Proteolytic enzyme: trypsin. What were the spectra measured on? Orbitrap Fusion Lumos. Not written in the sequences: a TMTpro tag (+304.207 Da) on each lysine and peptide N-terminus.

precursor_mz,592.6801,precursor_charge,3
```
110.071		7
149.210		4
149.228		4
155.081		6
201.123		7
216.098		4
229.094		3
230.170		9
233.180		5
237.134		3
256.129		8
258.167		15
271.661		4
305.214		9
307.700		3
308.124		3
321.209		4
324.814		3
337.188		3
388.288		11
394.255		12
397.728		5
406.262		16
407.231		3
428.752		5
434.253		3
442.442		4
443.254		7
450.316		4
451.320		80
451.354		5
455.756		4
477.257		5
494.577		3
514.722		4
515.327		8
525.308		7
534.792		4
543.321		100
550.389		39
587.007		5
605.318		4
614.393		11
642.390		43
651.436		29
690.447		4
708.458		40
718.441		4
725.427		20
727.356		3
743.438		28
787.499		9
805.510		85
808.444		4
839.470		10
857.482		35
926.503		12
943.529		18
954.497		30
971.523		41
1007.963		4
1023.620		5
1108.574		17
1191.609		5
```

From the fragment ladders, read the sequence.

Precursor m/z 592.6801, charge 3+, neutral mass 1775.018 Da.

y fragments, read from the C-terminus, starting with one water and one proton (19.018):
y1 451.320: +432.302 = K(+304.21)
y2 550.389: +99.069 = V
y3 651.436: +101.047 = T
y4 708.458: +57.022 = G
y5 805.510: +97.052 = P
Interval from the last y ion to the full peptide (MH+): 970.52 = an unread stretch

Stepping through the b ions from the N-terminus, beginning from a proton (1.007):
b1 406.262: +405.255 = T with the terminal +304.21
b2 543.321: +137.059 = H
b3 642.390: +99.069 = V
b4 743.438: +101.048 = T
b5 857.482: +114.044 = N
b6 971.523: +114.041 = N

The matching peptide is THVTNNPGTVK; 1775.019 Da is its calculated mass.

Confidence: almost certain
Interpreted peaks: 110.07 is imm(H), 155.08 is int. PG, 201.12 is int. VT, 216.10 is int. TN, 229.09 is int. NN, 237.13 is int. HV, 256.13 is int. PGT, 305.21 is whole tag, 394.26 is y5-H2O 2+, 406.26 is b1, 451.32 is y1, 477.26 is b6-H2O 2+, 515.33 is a2, 525.31 is b2-H2O, 534.79 is b7 2+, 543.32 is b2, 550.39 is y2, 587.01 is parent-NH3 3+, 605.32 is b9-NH3 2+, 614.39 is a3, 642.39 is b3, 651.44 is y3, 690.45 is y4-H2O, 708.46 is y4, 725.43 is b4-H2O, 743.44 is b4, 787.50 is y5-H2O, 805.51 is y5, 839.47 is b5-H2O, 857.48 is b5, 943.53 is a6, 954.50 is b6-NH3, 971.52 is b6, 1108.57 is b8-NH3